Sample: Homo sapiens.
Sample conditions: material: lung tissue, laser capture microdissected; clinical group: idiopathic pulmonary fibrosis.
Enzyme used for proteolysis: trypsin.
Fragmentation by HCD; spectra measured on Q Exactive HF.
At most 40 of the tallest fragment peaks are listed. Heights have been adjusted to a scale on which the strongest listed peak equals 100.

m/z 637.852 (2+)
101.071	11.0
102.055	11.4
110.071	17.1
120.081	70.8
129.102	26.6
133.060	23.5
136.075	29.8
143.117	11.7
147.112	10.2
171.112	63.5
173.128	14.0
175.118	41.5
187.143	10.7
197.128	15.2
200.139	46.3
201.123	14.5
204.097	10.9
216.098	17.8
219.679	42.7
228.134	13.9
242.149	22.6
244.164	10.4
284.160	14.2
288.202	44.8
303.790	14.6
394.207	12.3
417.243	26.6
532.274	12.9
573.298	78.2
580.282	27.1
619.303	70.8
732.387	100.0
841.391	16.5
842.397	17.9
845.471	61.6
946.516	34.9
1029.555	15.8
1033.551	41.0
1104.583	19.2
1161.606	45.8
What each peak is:
102.055 → Imm-E
143.117 → a2
171.112 → b2
173.128 → internal LS-CO
175.118 → y1
201.123 → internal LS
216.098 → internal GAS
242.149 → b3
417.243 → y3
532.274 → y4
619.303 → y5
732.387 → y6
845.471 → y7
946.516 → y8
1033.551 → y9
1104.583 → y10
1161.606 → y11
Peptide candidates: {"IGASTLLSDIER": "secure, 99%"}
Modifications: none
Share of listed intensity explained: 51%
Bonds covered: 10 of 11
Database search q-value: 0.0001